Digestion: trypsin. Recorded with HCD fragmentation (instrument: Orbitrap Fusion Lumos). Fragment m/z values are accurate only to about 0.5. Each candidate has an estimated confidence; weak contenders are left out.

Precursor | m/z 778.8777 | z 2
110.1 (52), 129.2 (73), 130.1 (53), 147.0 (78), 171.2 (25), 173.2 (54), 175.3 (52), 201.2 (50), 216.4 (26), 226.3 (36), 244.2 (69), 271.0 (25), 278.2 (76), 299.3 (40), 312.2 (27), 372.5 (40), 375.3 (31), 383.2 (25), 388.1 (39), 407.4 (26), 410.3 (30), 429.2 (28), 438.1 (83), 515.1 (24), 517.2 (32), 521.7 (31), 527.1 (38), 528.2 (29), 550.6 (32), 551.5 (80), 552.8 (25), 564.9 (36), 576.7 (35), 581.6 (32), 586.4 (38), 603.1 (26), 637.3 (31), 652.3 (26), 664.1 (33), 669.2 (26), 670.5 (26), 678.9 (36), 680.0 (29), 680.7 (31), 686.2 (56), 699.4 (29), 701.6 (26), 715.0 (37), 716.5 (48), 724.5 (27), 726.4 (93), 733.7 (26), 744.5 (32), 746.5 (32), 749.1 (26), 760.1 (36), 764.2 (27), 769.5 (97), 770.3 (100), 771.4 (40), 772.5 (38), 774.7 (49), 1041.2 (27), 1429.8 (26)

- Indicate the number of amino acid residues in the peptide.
  13 amino acid residues.

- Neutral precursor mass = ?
  The expression (m/z − 1.00728) × 2 evaluates to 1555.741 Da.

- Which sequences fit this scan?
  KGIEGTYQELC(cam)MK 99%

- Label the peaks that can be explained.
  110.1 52 ?
129.2 73 y1-H2O
130.1 53 ?
147.0 78 y1
171.2 25 ?
173.2 54 ?
175.3 52 ?
201.2 50 ?
216.4 26 ?
226.3 36 ?
244.2 69 ?
271.0 25 ?
278.2 76 y2
299.3 40 b3
312.2 27 ?
372.5 40 ?
375.3 31 ?
383.2 25 ?
388.1 39 ?
407.4 26 ?
410.3 30 b4-H2O
429.2 28 ?
438.1 83 y3
515.1 24 ?
517.2 32 ?
521.7 31 ?
527.1 38 ?
528.2 29 ?
550.6 32 ?
551.5 80 y4
552.8 25 ?
564.9 36 ?
576.7 35 ?
581.6 32 ?
586.4 38 b6
603.1 26 ?
637.3 31 ?
652.3 26 ?
664.1 33 ?
669.2 26 ?
670.5 26 ?
678.9 36 ?
680.0 29 ?
680.7 31 ?
686.2 56 ?
699.4 29 ?
701.6 26 ?
715.0 37 y12^2
716.5 48 ?
724.5 27 ?
726.4 93 ?
733.7 26 ?
744.5 32 ?
746.5 32 ?
749.1 26 ?
760.1 36 ?
764.2 27 ?
769.5 97 ?
770.3 100 parent-H2O^2
771.4 40 ?
772.5 38 ?
774.7 49 ?
1041.2 27 ?
1429.8 26 ?

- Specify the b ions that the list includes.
  b3 and b6.

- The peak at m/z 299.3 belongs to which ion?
  The signal at m/z 299.3 corresponds to b3, namely the first 3 residues (KGI), charge 1+.

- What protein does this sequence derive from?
  Long-chain-fatty-acid--CoA ligase 6 (Acsl6, Q91WC3), residues 615 to 627.